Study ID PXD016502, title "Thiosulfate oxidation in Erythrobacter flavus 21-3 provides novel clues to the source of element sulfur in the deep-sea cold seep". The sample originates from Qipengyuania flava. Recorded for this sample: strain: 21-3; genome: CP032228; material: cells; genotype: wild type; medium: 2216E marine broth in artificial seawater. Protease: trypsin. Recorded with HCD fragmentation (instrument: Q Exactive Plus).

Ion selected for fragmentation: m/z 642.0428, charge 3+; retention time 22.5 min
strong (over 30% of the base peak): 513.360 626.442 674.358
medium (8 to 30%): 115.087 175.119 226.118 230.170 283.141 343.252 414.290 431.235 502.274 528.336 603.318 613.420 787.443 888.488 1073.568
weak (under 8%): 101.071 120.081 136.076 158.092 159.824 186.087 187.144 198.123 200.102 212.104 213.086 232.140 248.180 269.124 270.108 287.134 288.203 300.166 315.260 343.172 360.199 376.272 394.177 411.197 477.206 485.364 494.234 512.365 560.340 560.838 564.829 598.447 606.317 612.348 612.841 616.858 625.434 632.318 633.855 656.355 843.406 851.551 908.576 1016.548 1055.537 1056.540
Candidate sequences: {"[+229.1629]-LAVIPQGQTLATAAQGR": 0.99}
Mods: a TMT 6/10/11-plex tag on the N-terminus; Elemental formula: C81[13C]4H147N24[15N]O25; Mass error: -2.0 ppm; Bond coverage: 15 of 16; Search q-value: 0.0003; Precursor neutral mass: 1923.107 Da; Residues the ladder does not order: P5-Q6
Explained peaks: 101.071 (imm. Q) | 158.092 (y(1)-NH3) | 175.119 (y(1)) | 186.087 (internal-QG) | 198.123 (internal-PQ-CO) | 200.102 (internal-AQ) | 226.118 (internal-PQ) | 230.170 (tag ion) | 232.140 (y(2)) | 269.124 (internal-GQT-H2O) | 283.141 (internal-PQG) | 287.134 (internal-GQT) | 315.260 (a(1)) | 343.172 (y(3)-NH3) | 343.252 (b(1)) | 360.199 (y(3)) | 411.197 (internal-PQGQ) | 414.290 (b(2)) | 431.235 (y(4)) | 485.364 (a(3)) | 502.274 (y(5)) | 513.360 (b(3)) | 598.447 (a(4)) | 603.318 (y(6)) | 626.442 (b(4)) | 674.358 (y(7)) | 787.443 (y(8)) | 851.551 (b(6)) | 888.488 (y(9)) | 908.576 (b(7)) | 1016.548 (y(10)) | 1056.540 (y(11)-NH3) | 1073.568 (y(11))